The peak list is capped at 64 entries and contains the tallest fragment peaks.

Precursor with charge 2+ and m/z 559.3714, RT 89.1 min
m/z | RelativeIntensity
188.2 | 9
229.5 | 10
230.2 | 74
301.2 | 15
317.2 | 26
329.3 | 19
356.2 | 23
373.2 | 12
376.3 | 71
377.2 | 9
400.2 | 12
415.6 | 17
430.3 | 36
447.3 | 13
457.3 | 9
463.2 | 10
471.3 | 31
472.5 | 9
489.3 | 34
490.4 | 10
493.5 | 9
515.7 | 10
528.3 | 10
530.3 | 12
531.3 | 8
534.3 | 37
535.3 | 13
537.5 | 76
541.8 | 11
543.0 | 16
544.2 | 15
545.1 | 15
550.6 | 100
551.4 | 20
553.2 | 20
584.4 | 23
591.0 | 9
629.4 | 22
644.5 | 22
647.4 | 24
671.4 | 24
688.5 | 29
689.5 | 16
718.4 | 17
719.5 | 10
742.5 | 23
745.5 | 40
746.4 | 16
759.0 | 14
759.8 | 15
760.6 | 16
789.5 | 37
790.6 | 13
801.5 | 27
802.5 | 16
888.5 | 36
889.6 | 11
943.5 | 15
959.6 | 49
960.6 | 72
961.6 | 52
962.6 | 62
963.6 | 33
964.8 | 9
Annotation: y1 376.3 | y2 447.3 | y3 534.3 | y4 647.4 | y5 718.4 | y6 789.5 | b1 329.3 | b2 400.2 | b3 471.3 | b4 584.4 | b5 671.4 | b6 742.5 | y2-NH3 430.3 | a1 301.2 | prec-H2O 2+ 550.6 | y1 iso1 377.2 | b3 iso1 472.5 | y3 iso1 535.3 | y5 iso1 719.5 | y6 iso1 790.6
Sequences that fit:
- (+229.16)-VAALSAK(+229.16)	0.99
PTMs: a TMT 6/10/11-plex tag on the N-terminus and a TMT 6/10/11-plex tag on K7
Chemical formula: C45[13C]8H94N10[15N]2O13
Mass error: +0.9 ppm
Matched intensity: 34%
Bonds covered: 6 of 6
Protein match: Coiled-coil and C2 domain-containing protein 1B (CC2D1B, Q5T0F9)
Taxon: Homo sapiens
Residues the ladder does not order: none

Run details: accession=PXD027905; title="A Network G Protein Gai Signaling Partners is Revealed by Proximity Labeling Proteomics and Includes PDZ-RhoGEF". The biological source of the sample is Homo sapiens. Enzyme used for proteolysis: trypsin. How were the spectra acquired? On Orbitrap Fusion, using CID. Fragment m/z values are accurate only to about 0.5.